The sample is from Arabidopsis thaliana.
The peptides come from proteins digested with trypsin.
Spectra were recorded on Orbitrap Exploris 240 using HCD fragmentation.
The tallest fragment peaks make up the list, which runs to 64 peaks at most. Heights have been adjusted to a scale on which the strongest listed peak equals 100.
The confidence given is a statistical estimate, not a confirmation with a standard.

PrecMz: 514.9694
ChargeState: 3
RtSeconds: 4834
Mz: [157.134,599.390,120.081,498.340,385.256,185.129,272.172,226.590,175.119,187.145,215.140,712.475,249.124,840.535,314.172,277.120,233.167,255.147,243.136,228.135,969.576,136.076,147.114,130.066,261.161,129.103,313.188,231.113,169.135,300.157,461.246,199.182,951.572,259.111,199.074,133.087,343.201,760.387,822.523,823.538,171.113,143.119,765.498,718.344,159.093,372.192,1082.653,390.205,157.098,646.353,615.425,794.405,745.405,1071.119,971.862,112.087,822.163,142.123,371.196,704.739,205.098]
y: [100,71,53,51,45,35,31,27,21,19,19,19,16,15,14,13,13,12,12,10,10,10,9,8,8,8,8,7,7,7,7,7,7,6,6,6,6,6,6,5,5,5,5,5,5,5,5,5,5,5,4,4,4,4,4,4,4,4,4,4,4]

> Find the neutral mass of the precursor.
The neutral mass is 1541.886 Da, from (m/z − 1.00728) × 3.

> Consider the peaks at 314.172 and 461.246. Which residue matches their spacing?
The observed gap, 147.074, agrees with the residue mass of phenylalanine (F), 147.068.

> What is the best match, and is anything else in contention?
AIEFLEGALTIIPR, confident, 99%

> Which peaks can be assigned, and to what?
175.12 y1 | 272.17 y2 | 385.26 y3 | 498.34 y4 | 599.39 y5 | 712.48 y6 | 840.54 y8 | 969.58 y9 | 1082.65 y10 | 185.13 b2 | 314.17 b3 | 461.25 b4 | 760.39 b7 | 255.15 y2-NH3 | 765.50 y7-H2O | 822.52 y8-H2O | 951.57 y9-H2O | 157.13 a2 | 187.15 int LT-CO | 215.14 int LT | 233.17 int FL-CO | 243.14 int IE | 249.12 int EF-CO | 261.16 int FL | 277.12 int EF | 300.16 int LEG | 343.20 int GALT | 371.20 int LEGA | 372.19 int IEF-H2O | 390.21 int IEF | 112.09 Imm-R-NH3 | 120.08 Imm-F

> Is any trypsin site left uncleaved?
There are none.

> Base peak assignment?
m/z 157.134 is identified as a2, representing the first 2 residues (AI), charge 1+, minus CO.

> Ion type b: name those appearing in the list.
b2, b3, b4 and b7.

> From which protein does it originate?
Tetratricopeptide repeat (TPR)-like superfamily protein (AN1_LOCUS14143, A0A654FC97), residues 193 to 206; number of other genes with the same peptide: 2.